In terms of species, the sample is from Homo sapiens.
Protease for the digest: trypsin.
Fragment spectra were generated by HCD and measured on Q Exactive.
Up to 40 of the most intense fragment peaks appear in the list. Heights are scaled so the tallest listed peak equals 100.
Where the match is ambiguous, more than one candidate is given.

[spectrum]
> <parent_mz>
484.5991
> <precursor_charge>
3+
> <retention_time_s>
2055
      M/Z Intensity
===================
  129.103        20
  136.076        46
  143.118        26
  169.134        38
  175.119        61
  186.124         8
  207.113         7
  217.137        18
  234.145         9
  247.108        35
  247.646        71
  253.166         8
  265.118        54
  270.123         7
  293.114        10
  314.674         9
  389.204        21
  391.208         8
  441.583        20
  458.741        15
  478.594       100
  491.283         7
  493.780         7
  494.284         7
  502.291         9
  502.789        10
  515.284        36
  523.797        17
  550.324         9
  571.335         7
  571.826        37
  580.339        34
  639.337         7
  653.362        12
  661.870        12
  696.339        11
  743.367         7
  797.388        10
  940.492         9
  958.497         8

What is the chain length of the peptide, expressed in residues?
11 residues.

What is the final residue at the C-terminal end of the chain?
Arginine, R.

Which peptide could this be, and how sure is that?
{"Q(+0.98)YLLRPGEYRR": 0.99}

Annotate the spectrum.
imm Y = 136.076, y1 = 175.119, y3++ = 247.646, a2 = 265.118, b2 = 293.114, y6++ = 389.204, y10+++ = 441.583, y7-NH3++ = 458.741, parent-H2O+++ = 478.594, y3 = 494.284, y8-NH3++ = 515.284, y8++ = 523.797, y9-H2O++ = 571.335, y9-NH3++ = 571.826, y9++ = 580.339, b10++ = 639.337, y10-NH3++ = 653.362, y10++ = 661.870, b8-H2O = 940.492, b8 = 958.497